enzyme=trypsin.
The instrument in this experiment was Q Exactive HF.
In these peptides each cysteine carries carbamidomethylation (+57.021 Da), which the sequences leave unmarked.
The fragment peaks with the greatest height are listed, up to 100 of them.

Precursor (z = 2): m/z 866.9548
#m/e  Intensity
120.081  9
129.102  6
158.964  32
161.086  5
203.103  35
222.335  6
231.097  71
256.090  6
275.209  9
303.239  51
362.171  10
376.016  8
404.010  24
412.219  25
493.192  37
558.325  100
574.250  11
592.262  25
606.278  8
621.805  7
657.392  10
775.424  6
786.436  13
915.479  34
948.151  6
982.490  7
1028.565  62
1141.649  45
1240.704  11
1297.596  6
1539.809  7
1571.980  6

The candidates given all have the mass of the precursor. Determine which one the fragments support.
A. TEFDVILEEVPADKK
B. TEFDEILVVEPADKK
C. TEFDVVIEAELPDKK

TEFDVILEEVPADKK, choice A.

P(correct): 99%
Peak identities:
ion	m/z
y(2)+	275.209
y(5)+	558.325
y(6)+	657.392
y(7)+	786.436
y(8)+	915.479
y(9)+	1028.565
y(10)+	1141.649
y(11)+	1240.704
b(2)+	231.097
b(4)+	493.192
b(5)+	592.262
y(1)-H2O+	129.102
b(5)-H2O+	574.250
a(2)+	203.103
int(FDV)	362.171
int(PADK)	412.219
imm(F)	120.081